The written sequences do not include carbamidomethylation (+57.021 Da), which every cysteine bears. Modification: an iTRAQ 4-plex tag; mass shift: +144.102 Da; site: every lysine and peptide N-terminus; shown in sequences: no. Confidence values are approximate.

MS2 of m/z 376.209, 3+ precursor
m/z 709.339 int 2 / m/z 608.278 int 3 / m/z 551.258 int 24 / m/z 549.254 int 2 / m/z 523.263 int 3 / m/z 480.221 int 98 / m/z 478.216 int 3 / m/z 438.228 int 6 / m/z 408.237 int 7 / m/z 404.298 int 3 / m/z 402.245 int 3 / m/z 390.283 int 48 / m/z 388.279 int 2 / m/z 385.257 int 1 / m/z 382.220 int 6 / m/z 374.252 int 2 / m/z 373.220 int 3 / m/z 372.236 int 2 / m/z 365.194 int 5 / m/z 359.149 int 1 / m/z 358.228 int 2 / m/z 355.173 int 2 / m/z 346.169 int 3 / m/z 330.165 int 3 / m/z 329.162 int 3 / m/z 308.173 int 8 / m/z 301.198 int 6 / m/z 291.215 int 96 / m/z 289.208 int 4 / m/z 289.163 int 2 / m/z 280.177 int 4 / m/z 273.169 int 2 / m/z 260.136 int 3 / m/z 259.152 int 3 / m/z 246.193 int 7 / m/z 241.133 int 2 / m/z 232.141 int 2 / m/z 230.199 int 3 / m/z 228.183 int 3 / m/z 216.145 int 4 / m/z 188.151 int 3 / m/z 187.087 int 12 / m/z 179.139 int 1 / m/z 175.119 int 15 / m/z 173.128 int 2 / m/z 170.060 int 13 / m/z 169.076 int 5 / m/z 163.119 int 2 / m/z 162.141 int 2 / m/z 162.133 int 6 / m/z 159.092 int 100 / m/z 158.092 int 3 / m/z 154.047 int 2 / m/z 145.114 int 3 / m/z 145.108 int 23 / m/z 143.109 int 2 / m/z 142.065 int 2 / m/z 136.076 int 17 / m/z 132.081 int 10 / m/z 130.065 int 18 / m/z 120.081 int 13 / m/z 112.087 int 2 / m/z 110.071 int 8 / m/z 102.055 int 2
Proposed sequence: YGDAWVK
Estimated confidence: probable
Elemental formula: C48[13C]6H79N11[15N]2O13
Calculated monoisotopic mass: 1125.6062 Da
Bonds covered: 6 of 6
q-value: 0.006
Taxon: Mus musculus
Order not shown by the fragments: none
Peak assignments:
291.22 → y1
390.28 → y2
308.17 → b1
365.19 → b2
480.22 → b3
551.26 → b4
280.18 → a1
523.26 → a4
136.08 → Y immonium
159.09 → W immonium
145.11 → tag ion

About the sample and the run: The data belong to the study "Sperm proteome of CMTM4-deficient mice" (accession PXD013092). Sample origin: Mus musculus. Conditions of this sample: material: sperm; itraq mix: Cmtm4 knockout and wild type. The sample was digested using trypsin. The mass spectrometer used for acquisition was Q Exactive.